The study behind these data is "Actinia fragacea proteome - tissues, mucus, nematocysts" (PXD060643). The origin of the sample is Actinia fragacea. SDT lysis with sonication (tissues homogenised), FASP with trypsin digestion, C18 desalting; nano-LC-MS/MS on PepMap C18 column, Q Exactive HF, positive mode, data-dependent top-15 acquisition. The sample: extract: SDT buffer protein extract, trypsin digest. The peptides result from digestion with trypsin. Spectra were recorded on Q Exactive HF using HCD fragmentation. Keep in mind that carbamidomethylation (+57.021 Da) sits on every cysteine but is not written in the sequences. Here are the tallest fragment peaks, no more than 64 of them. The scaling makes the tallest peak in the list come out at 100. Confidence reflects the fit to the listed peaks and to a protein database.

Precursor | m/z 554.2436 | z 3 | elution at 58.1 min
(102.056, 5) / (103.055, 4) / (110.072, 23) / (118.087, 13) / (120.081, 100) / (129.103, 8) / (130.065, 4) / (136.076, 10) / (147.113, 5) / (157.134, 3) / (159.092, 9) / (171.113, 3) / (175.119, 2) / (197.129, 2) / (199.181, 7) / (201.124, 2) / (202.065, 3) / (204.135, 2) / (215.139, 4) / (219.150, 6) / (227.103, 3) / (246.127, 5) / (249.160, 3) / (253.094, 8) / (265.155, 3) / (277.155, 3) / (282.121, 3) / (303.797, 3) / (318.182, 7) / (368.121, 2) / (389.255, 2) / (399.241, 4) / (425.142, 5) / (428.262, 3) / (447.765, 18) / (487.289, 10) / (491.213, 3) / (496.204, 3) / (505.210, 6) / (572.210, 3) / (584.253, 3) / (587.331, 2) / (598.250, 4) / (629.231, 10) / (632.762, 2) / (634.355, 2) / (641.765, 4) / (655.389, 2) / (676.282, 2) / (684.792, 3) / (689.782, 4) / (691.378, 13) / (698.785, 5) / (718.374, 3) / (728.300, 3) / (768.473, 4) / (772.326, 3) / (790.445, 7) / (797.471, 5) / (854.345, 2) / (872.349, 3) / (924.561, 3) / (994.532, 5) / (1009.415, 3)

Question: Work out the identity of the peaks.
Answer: 110.072 Imm-H; 118.087 y1; 120.081 Imm-F; 159.092 Imm-W; 253.094 b2; 265.155 y2; 282.121 int GSH; 368.121 b3; 425.142 b4; 496.204 b10-H2O++; 505.210 b10++; 572.210 b5; 598.250 b11++; 629.231 b6; 632.762 b12-H2O++; 641.765 b12++; 689.782 b13-H2O++; 698.785 b13++; 728.300 b7; 772.326 b14++; 854.345 b9-H2O; 872.349 b9; 1009.415 b10

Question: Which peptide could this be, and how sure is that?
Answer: {"HDDGFGVGSHWSNFV": "99%"}

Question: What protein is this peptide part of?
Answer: Uncharacterized protein LOC116289070 (LOC116289070, A0A6P8H8J2, Actinia tenebrosa), residues 207 to 221.